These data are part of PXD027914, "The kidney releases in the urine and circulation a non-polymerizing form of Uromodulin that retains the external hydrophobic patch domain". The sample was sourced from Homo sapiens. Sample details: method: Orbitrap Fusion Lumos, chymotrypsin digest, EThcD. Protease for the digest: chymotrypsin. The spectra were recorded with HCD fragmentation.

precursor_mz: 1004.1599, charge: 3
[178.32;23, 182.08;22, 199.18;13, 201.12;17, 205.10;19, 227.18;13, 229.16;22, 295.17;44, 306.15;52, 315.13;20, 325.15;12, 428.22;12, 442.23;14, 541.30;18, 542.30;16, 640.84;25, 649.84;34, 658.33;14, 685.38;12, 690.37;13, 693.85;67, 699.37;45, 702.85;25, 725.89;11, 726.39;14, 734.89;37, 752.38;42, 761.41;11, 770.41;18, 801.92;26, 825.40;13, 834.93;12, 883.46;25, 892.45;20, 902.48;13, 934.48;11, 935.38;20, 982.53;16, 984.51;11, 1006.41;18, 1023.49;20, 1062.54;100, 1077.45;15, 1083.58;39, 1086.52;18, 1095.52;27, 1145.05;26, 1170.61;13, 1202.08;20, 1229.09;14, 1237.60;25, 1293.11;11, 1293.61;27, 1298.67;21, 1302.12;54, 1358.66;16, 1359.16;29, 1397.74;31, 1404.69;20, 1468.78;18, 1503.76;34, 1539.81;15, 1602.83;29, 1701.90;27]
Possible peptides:
#1 TPQTRLGETVSQVAAEDFDSGVNAELIY (confidence 99%)
Calculated mass: 3009.4567 Da; Explained intensity: 57%; Cleavages seen: 19 of 27; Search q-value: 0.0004; Organism: Homo sapiens; Measured neutral mass: 3009.458 Da; Residues the ladder does not order: T1-T4, R5-E8, F18-D19, S20-G21
Peak annotations:
182.08 → y1
199.18 → int(LI-CO)
201.12 → int(TV)
227.18 → int(LI)
295.17 → y2
315.13 → int(NAE)
428.22 → b4
442.23 → b8^2
542.30 → b10^2
640.84 → b12-H2O^2
649.84 → b12^2
690.37 → b13-H2O^2
699.37 → b13^2
725.89 → b14-H2O^2
726.39 → b14-H2O^2+i
734.89 → b14^2
761.41 → b15-H2O^2
770.41 → b15^2
834.93 → b16^2
883.46 → b8
892.45 → b17^2
984.51 → b9
1023.49 → b19^2
1083.58 → b10
1086.52 → b21-H2O^2
1095.52 → b21^2
1145.05 → b22^2
1170.61 → b11
1202.08 → b23^2
1229.09 → b24-NH3^2
1237.60 → b24^2
1293.11 → b25-H2O^2
1293.61 → b25-NH3^2
1298.67 → b12
1302.12 → b25^2
1358.66 → b26^2
1359.16 → b26^2+i
1397.74 → b13
1468.78 → b14
1539.81 → b15